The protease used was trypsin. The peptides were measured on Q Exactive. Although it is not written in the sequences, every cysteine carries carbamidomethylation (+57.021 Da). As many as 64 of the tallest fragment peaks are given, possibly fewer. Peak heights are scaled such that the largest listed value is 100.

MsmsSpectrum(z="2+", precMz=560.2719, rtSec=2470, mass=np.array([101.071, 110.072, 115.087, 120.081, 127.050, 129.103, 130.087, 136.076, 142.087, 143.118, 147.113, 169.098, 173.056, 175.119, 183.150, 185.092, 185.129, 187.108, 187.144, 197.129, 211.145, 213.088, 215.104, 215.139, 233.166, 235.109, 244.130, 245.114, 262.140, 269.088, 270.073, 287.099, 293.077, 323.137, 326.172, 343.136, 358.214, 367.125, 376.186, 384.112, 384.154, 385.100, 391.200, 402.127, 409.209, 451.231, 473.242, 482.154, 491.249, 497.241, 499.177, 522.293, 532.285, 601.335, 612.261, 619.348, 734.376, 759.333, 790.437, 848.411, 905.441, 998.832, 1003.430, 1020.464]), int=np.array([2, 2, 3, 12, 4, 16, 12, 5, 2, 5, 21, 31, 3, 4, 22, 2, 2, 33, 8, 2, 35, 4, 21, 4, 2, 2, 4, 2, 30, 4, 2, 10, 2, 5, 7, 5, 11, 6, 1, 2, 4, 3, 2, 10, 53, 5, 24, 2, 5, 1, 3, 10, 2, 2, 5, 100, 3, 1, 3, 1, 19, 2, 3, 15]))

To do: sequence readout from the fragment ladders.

The 2+ precursor at m/z 560.2719 corresponds to a neutral mass of 1118.529 Da.

y series, reading in from the C-terminus, initial value water plus a proton (19.018):
y1 147.113: +128.095 = K
y2 262.140: +115.027 = D
y3 409.209: +147.069 = F
y4 522.293: +113.084 = L/I
y5 619.348: +97.055 = P
y6 734.376: +115.028 = D
y7 848.411: +114.035 = N
y8 905.441: +57.030 = G
y9 1020.464: +115.023 = D
From the end of the y ladder to the whole peptide (MH+): 99.07 = V

With a calculated mass of 1118.524 Da, VDGNDPLFDK is the matched peptide. The ladders do not distinguish L from I.

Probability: 99%
Marked peaks: 120.081 is immonium F, 129.103 is y1-H2O+, 130.087 is y1-NH3+, 147.113 is y1+, 173.056 is int(DG), 183.150 is int(PL-CO), 185.092 is int(DP-CO), 187.108 is a2+, 211.145 is int(PL), 213.088 is int(DP), 215.104 is b2+, 244.130 is a3+, 245.114 is y2-NH3+, 262.140 is y2+, 287.099 is int(DGN), 326.172 is int(DPL), 358.214 is int(PLF), 376.186 is int(LFD), 384.154 is int(GNDP), 391.200 is y3-H2O+, 402.127 is int(DGND), 409.209 is y3+, 473.242 is int(DPLF), 522.293 is y4+, 601.335 is y5-H2O+, 619.348 is y5+, 734.376 is y6+, 848.411 is y7+, 905.441 is y8+, 1003.430 is y9-NH3+, 1020.464 is y9+